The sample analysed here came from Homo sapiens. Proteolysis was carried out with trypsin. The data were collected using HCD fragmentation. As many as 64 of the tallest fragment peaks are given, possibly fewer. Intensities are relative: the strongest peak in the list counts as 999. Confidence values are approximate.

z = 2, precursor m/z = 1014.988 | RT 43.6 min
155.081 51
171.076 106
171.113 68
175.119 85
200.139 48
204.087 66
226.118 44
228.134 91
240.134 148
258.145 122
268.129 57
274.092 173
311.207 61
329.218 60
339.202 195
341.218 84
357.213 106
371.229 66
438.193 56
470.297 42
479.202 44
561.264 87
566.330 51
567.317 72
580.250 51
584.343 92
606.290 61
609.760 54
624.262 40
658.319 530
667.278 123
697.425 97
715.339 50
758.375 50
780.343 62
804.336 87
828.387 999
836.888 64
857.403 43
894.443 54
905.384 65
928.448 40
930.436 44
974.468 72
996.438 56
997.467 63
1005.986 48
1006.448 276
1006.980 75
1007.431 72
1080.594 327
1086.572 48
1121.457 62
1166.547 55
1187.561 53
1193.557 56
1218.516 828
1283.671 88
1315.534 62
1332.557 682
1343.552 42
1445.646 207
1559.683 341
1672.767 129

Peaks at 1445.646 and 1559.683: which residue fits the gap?
Difference 114.037, in line with asparagine (N) (residue mass 114.043).

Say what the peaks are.
175.119 y1 +R, 479.202 y4 +GSC[Carbamidomethyl], 580.250 y5 +T, 667.278 y6 +S, 804.336 y7 +H, 905.384 y8 +T, 1121.457 y10 +N[Deamidated]T, 1218.516 y11 +P, 609.760 y11++, 1332.557 y12 +N, 1445.646 y13 +I, 1559.683 y14 +N, 780.343 y14++, 1672.767 y15 +I, 836.888 y15++, 171.113 b2 +VA, 258.145 b3 +S, 357.213 b4 +V, 470.297 b5 +I, 584.343 b6 +N, 697.425 b7 +I, 1315.534 y12-NH3, 240.134 b3-H2O, 339.202 b4-H2O, 566.330 b6-H2O, 567.317 b6-NH3, 329.218 a4, 1005.986 precursor-H2O++, 200.139 int IN-CO, 228.134 int IN, 341.218 int INI, 371.229 int ASVI

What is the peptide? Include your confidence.
VASVININPN[Deamidated]TTHSTGSC[Carbamidomethyl]R, secure

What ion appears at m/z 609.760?
m/z 609.760 is due to y11++, that is, the last 11 residues (PNTTHSTGSCR), charge 2+.

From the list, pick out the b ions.
b2, b3, b4, b5, b6 and b7.